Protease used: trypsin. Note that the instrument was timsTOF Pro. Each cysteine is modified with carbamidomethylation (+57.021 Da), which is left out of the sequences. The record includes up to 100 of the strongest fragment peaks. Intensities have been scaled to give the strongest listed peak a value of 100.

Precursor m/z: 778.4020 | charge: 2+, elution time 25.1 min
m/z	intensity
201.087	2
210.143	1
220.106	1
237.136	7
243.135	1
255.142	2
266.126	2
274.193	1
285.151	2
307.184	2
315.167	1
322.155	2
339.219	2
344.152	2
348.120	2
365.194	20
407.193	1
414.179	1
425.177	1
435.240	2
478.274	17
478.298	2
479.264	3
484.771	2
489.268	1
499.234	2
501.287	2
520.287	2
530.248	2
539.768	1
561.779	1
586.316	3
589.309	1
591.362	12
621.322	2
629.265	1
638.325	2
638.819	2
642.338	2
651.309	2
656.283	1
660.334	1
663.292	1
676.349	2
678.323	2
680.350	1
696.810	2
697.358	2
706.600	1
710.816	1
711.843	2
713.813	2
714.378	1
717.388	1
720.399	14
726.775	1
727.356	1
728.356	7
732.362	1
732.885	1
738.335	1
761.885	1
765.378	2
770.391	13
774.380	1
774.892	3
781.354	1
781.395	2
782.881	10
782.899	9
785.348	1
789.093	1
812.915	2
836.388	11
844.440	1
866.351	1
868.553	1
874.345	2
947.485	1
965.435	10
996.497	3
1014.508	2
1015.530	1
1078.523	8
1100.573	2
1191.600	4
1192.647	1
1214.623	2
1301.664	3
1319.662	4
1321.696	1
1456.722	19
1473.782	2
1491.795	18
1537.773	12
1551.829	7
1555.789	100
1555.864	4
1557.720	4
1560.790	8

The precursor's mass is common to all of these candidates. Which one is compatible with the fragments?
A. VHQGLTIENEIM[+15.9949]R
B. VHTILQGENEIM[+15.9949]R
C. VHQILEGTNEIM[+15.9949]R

VHQILEGTNEIM[+15.9949]R, candidate C. Matched b and y ion counts: 9 for A, 7 for B and 16 for C.

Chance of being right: 0.99
Fragment matches: y2 at 322.155 | y3 at 435.240 | y5 at 678.323 | y7 at 836.388 | y8 at 965.435 | y9 at 1078.523 | y9^2 at 539.768 | y10 at 1191.600 | y11 at 1319.662 | y11^2 at 660.334 | y12 at 1456.722 | b2 at 237.136 | b3 at 365.194 | b4 at 478.274 | b5 at 591.362 | b6 at 720.399 | y11-H2O at 1301.664 | p at 1555.789